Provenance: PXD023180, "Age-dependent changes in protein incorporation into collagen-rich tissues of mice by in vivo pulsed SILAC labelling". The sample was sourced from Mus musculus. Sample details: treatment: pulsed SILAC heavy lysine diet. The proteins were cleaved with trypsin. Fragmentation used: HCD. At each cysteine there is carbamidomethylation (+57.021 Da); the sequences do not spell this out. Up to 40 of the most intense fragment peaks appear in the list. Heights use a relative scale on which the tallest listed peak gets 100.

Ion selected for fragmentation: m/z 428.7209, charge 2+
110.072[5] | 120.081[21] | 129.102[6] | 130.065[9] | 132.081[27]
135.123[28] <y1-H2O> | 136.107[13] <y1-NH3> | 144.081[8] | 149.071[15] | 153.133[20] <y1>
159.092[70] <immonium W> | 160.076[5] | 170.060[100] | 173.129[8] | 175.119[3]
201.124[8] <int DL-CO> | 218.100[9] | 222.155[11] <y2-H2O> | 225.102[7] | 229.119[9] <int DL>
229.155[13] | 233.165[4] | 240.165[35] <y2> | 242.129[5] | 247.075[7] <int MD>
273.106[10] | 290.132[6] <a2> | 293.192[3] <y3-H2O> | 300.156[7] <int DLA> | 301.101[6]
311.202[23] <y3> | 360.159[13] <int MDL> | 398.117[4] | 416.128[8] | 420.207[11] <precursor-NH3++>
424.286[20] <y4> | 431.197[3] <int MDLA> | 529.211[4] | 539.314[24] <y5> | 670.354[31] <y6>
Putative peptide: WMDLASK[Label:13C(6)]
Estimated confidence: 99%
Molecular formula: C32[13C]6H59N9O11S; Mass error: +1.9 ppm; Protein: Myosin-binding protein C, slow-type (Mybpc1, A0A571BEN1); Residues: 86-92; Taxon: Mus musculus; Precursor neutral mass: 855.427 Da